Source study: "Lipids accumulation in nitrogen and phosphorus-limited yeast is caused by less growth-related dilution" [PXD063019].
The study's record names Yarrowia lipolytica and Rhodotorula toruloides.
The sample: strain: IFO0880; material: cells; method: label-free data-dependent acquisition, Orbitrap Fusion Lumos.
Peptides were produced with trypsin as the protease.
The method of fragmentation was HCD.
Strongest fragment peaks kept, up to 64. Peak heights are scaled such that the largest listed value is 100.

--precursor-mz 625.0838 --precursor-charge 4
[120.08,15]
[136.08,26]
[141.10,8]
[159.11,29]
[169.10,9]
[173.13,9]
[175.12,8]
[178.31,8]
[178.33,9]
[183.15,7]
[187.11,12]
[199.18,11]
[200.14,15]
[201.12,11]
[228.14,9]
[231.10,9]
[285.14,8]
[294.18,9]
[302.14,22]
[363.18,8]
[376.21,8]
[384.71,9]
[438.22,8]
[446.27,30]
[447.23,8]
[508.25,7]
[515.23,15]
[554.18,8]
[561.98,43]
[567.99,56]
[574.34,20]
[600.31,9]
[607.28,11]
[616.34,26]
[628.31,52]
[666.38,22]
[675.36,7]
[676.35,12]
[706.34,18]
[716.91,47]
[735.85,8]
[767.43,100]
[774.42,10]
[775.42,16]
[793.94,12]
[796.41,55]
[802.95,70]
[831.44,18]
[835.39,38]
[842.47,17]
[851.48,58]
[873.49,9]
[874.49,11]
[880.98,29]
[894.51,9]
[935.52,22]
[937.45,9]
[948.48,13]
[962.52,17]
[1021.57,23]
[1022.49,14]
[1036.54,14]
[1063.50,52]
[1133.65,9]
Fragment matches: 175.12 y1 +R; 446.27 y4 +AIS; 574.34 y5 +Q; 666.38 y11++; 716.91 y12++ +T; 767.43 y13++ +T; 802.95 y14++ +A; 851.48 y15++ +P; 567.99 y15+++; 935.52 y17++ +PA; 231.10 b2 +TE; 515.23 b4 +FH; 628.31 b5 +L; 363.18 b6++ +P; 796.41 b7 +A; 447.23 b8++ +P; 831.44 b15++; 880.98 b16++ +V; 962.52 b17++ +Y; 948.48 y8-NH3; 793.94 y14-H2O++; 842.47 y15-H2O++; 438.22 b8-H2O++; 169.10 PA internal; 173.13 IS-CO internal; 201.12 IS internal; 285.14 FH internal; 120.08 immonium F; 136.08 immonium Y
Candidates:
  TEFHLPAPATTLRPEVYQAISR 0.99
Modifications: none; Chemical formula: C113H177N31O33; Theoretical neutral mass: 2496.3125 Da; Explained intensity: 60%; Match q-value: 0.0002; Order taken from the database: T1-E2, F3-H4, L12-E15, A19-S21
Probably co-isolated: SVDIEVDMWR/2 at m/z 625.30, with 187.11 b2; 302.14 b3; 607.28 y4; 706.34 y5; 835.39 y6; 1063.50 y8